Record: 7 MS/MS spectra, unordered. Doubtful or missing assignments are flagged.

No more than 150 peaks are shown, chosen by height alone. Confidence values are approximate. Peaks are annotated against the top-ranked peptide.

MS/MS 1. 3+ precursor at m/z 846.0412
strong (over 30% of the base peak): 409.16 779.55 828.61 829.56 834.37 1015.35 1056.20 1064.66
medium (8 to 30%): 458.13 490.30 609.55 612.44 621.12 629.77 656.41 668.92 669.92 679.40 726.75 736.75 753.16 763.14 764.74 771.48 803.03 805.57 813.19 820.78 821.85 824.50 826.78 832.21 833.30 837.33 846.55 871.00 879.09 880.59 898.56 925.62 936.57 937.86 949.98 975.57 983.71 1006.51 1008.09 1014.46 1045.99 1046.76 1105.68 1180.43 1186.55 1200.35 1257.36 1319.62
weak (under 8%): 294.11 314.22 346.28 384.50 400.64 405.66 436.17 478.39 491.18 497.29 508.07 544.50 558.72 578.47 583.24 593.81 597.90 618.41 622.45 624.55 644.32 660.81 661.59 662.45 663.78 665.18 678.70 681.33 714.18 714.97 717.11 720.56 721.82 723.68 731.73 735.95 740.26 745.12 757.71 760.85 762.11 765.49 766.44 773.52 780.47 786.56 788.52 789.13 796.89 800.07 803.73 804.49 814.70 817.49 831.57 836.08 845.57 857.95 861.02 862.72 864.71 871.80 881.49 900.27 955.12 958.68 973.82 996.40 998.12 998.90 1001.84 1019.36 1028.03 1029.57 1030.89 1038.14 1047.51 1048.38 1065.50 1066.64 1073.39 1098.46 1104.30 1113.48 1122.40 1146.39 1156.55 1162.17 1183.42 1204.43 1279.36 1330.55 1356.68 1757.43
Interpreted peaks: 294.11 -> y(2); 409.16 -> y(3); 490.30 -> y(4)-H2O; 491.18 -> y(4)-H2O isotope; 668.92 -> y(13) 2+; 669.92 -> b(11)-H2O 2+; 735.95 -> b(12) 2+; 753.16 -> y(14)-H2O 2+; 762.11 -> y(14) 2+; 764.74 -> b(13) 2+; 779.55 -> y(7); 780.47 -> y(7) isotope; 828.61 -> b(14) 2+; 880.59 -> y(8); 881.49 -> y(8) isotope; 996.40 -> b(8)-H2O; 1014.46 -> b(8); 1015.35 -> b(18) 2+; 1064.66 -> b(19) 2+; 1066.64 -> y(10); 1180.43 -> y(11); 1186.55 -> b(21)-H2O 2+; 1200.35 -> y(21) 2+ or b(9); 1257.36 -> b(10); 1319.62 -> y(13)-NH3; 1356.68 -> b(11)
First choice: HTQENC[+71.0371]ETWGVNGETGTLVDM[+15.9949]K
Estimated probability: 90%
Neutral mass: 2535.102 Da

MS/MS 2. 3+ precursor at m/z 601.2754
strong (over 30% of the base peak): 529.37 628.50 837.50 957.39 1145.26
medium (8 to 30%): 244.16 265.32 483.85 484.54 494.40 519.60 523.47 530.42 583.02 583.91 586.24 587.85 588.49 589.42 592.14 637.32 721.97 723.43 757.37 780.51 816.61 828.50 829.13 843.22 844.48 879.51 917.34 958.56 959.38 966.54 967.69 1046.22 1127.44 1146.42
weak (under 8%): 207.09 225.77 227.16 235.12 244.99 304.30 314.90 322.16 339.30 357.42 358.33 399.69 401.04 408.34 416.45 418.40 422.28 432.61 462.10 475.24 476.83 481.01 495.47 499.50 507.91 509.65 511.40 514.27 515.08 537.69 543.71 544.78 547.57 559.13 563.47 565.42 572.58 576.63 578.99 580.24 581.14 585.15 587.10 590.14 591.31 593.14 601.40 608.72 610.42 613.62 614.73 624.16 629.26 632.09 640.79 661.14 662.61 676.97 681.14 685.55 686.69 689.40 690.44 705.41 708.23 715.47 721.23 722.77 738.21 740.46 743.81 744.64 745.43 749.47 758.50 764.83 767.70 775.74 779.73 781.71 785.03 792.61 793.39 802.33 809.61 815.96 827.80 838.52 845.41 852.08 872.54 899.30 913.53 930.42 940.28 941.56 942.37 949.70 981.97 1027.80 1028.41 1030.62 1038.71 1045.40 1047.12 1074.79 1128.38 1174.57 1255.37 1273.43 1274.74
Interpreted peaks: 265.32 -> b(4) 2+; 529.37 -> b(4); 530.42 -> b(4) isotope; 587.85 -> y(9) 2+; 628.50 -> b(5) or y(10)-H2O 2+; 637.32 -> y(10) 2+; 715.47 -> b(6); 802.33 -> b(7); 828.50 -> b(13) 2+
First choice: TWLQVSSLC[+71.0371]C[+71.0371]M[+15.9949]AC[+71.0371]K
Estimated probability: 40%
Neutral mass: 1800.804 Da

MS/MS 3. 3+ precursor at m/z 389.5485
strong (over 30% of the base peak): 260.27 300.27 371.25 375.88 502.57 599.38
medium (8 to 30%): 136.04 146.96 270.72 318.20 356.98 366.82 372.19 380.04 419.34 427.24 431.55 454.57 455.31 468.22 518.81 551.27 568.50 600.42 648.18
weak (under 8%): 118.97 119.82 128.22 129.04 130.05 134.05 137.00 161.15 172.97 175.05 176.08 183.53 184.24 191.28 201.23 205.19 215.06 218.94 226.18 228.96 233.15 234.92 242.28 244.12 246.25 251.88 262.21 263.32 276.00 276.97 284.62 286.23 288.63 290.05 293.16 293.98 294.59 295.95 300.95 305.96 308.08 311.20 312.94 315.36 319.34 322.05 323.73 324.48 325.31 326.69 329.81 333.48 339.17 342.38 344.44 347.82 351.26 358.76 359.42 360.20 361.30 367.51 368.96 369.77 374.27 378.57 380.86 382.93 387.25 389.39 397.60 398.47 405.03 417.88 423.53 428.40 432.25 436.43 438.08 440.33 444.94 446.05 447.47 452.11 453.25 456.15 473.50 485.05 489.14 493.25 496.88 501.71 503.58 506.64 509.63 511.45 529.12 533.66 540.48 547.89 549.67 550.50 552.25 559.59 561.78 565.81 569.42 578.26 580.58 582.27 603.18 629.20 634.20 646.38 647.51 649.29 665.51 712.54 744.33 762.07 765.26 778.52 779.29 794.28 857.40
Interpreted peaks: 136.04 -> imm(Y); 146.96 -> y(1); 260.27 -> y(4) 2+; 356.98 -> b(3); 455.31 -> y(7) 2+; 648.18 -> b(5); 649.29 -> b(5) isotope
First choice: EKVYQMLQK
Estimated probability: 25%
Competing matches: EKVYQMQLK 10%
Neutral mass: 1165.624 Da

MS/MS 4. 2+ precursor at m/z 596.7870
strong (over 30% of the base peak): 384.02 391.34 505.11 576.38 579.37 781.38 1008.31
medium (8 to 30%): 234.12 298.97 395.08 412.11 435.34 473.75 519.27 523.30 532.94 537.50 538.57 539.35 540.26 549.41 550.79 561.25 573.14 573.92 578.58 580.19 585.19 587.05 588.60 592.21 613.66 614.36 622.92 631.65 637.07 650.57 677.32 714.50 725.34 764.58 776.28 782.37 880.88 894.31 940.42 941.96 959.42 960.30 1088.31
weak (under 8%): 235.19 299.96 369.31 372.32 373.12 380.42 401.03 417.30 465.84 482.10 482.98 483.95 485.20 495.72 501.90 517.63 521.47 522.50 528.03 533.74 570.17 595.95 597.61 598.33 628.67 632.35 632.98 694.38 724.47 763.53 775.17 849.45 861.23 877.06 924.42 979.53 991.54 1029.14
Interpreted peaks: 234.12 -> y(2); 298.97 -> b(3); 391.34 -> y(7) 2+; 395.08 -> b(4)-NH3; 412.11 -> b(4); 505.11 -> y(9) 2+; 540.26 -> y(10) 2+; 637.07 -> y(5); 781.38 -> y(7); 782.37 -> y(7) isotope; 894.31 -> y(8); 959.42 -> b(9); 1008.31 -> y(9)
First choice: IANLGSC[+71.0371]NDSK
Estimated probability: 90%
Neutral mass: 1191.559 Da

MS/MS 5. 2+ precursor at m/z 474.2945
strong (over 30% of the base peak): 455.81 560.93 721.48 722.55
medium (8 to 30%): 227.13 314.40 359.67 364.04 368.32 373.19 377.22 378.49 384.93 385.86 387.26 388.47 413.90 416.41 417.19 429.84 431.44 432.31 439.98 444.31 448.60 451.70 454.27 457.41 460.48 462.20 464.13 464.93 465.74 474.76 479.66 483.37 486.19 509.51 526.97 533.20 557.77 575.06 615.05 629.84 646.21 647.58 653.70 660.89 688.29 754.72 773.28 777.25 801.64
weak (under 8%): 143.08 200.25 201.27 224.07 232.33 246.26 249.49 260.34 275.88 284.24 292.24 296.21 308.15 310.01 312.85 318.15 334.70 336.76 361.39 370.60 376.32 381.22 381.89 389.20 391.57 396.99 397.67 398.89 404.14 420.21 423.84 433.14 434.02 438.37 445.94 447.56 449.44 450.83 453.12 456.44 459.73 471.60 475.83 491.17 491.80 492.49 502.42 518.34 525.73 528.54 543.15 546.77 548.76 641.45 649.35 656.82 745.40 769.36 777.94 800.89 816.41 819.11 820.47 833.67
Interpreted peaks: 373.19 -> y(3) or b(3); 575.06 -> b(5) or y(5); 688.29 -> y(6) or b(6); 816.41 -> y(7)
First choice: MKIAMLLK
Estimated probability: 85%
Mass error: +3.9 ppm
Neutral mass: 946.574 Da

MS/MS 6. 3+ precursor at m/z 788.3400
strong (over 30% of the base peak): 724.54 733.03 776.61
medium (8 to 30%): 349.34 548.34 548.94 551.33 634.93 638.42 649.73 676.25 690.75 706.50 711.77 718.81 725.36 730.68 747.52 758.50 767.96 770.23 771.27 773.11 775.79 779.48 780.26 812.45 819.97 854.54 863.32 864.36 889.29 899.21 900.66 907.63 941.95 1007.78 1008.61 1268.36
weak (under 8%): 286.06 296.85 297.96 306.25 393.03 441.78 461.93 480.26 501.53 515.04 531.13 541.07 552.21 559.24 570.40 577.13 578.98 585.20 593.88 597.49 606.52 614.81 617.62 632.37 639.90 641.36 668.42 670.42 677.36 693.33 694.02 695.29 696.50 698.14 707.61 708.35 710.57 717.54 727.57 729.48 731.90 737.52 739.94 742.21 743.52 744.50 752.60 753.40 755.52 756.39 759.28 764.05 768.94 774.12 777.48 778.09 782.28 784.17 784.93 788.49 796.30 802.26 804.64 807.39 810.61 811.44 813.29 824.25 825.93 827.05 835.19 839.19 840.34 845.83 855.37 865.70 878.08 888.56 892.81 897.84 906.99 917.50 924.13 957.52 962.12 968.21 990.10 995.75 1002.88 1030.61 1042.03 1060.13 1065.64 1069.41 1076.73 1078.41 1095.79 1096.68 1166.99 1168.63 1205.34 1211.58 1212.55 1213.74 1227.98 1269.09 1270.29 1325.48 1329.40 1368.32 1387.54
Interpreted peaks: 349.34 -> y(2); 548.34 -> b(5)-H2O or y(10) 2+; 551.33 -> y(4); 552.21 -> y(4) isotope; 634.93 -> b(12) 2+; 638.42 -> y(5); 733.03 -> b(14) 2+; 776.61 -> b(15) 2+; 812.45 -> y(7); 813.29 -> y(7) isotope; 819.97 -> b(16) 2+; 854.54 -> b(17)-H2O 2+; 863.32 -> b(17) 2+; 899.21 -> y(8) or y(17) 2+; 1211.58 -> b(11)
First choice: DLLHSEGSENEGPVSSSSSDC[+71.0371]R
Estimated probability: 90%
Neutral mass: 2361.998 Da

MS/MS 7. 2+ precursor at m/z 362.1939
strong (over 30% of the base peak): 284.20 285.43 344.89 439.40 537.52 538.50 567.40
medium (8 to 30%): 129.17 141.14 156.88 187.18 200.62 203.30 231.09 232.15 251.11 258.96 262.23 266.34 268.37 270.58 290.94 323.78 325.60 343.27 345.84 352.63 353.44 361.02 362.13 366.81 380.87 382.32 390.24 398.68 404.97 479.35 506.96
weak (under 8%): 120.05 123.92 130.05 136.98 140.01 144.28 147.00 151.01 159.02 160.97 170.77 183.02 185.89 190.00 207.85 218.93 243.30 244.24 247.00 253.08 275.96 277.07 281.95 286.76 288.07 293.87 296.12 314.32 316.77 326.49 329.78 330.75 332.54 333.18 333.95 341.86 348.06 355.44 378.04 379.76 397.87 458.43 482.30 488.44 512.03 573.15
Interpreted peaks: none
First choice: no reliable match
Neutral mass: 722.373 Da

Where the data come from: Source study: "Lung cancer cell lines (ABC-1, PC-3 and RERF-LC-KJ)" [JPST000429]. The origin of the sample is Homo sapiens. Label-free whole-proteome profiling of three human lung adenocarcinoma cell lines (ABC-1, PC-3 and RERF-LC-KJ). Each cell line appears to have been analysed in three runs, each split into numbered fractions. Digestion of the proteins employed trypsin. Note that the data were acquired on LTQ Orbitrap with CID fragmentation. MS2 resolution: low (0.5 m/z tolerance).